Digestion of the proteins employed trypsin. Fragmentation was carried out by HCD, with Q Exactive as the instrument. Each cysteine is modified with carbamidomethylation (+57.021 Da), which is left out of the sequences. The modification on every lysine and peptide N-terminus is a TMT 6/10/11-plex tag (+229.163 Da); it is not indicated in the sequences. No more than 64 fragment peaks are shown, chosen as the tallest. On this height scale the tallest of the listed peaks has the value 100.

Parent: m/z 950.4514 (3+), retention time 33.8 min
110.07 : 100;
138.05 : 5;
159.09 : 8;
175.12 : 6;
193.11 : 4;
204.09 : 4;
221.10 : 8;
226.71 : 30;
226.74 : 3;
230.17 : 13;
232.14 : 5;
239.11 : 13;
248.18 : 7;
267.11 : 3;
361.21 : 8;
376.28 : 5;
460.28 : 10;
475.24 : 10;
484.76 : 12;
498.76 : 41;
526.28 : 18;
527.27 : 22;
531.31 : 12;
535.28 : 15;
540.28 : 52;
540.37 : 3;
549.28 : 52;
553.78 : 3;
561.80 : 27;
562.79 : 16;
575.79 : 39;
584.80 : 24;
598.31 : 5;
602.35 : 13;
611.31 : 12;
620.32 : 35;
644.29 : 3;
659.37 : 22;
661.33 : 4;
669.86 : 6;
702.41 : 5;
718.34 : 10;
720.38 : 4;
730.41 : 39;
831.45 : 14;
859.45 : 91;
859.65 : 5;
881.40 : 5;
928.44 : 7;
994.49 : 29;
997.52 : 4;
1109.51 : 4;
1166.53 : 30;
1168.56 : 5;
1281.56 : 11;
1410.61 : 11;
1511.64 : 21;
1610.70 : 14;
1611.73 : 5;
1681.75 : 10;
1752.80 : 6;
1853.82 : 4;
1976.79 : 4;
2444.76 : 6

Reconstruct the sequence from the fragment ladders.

At charge 3+, a precursor m/z of 950.4514 gives a neutral mass of 2848.332 Da.

y-ion ladder, read starting at the C-terminus, from H2O plus a proton (19.018):
y1 175.12: +156.10 = R
y2 232.14: +57.02 = G
y4 475.24: +243.10 = a gap that could be D + Q, or E + N, or G + W
y5 661.33: +186.09 = W
y6 718.34: +57.01 = G
y7 881.40: +163.06 = Y
y8 994.49: +113.09 = L/I
y9 1109.51: +115.02 = D
y10 1166.53: +57.02 = G
y11 1281.56: +115.03 = D
y12 1410.61: +129.05 = E
y13 1511.64: +101.03 = T
y14 1610.70: +99.06 = V
y15 1681.75: +71.05 = A
y16 1752.80: +71.05 = A
Remainder from the last y ion to MH+: 1096.54 = residues left unassigned

b series from the N-terminal end, starting value H+ (1.007):
b1 361.21: +360.20 = M with the terminal +229.16
b2 460.28: +99.07 = V
b3 531.31: +71.03 = A
b4 602.35: +71.04 = A
b5 659.37: +57.02 = G
b6 730.41: +71.04 = A
b7 859.45: +129.04 = E

Joining the ladders at b 859.45 and y 1752.80: 238.10 = a gap that could be H + T

Sequence with mass gaps: MVAAGAE[gap 238.10]AAVTEDGDLYGW[gap 243.10]GR. Any L could be I.

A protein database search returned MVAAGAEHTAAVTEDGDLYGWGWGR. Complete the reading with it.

Gap 238.10 -> HT (238.107)
Gap 243.10 -> GW (243.101)
The whole peptide comes to 2848.344 Da, against 2848.332 measured.

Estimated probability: 0.99
Peaks accounted for: imm H = 110.07 | imm W = 159.09 | y_1+ = 175.12 | int(HT-H2O) = 221.10 | tag ion = 230.17 | y_2+ = 232.14 | int(HT) = 239.11 | int(EH) = 267.11 | b_1+ = 361.21 | b_2+ = 460.28 | y_4+ = 475.24 | b_8++ = 498.76 | b_3+ = 531.31 | b_9-H2O++ = 540.28 | b_9++ = 549.28 | b_10-H2O++ = 575.79 | b_10++ = 584.80 | b_4+ = 602.35 | b_11-H2O++ = 611.31 | b_11++ = 620.32 | y_5-NH3+ = 644.29 | b_5+ = 659.37 | y_5+ = 661.33 | b_12++ = 669.86 | a_6+ = 702.41 | y_6+ = 718.34 | b_13++ = 720.38 | b_6+ = 730.41 | a_7+ = 831.45 | b_7+ = 859.45 | y_7+ = 881.40 | b_17++ = 928.44 | y_8+ = 994.49 | y_9+ = 1109.51 | y_10+ = 1166.53 | y_11+ = 1281.56 | y_12+ = 1410.61 | y_13+ = 1511.64 | y_14+ = 1610.70 | y_14+ iso1 = 1611.73 | y_15+ = 1681.75 | y_16+ = 1752.80 | y_17+ = 1853.82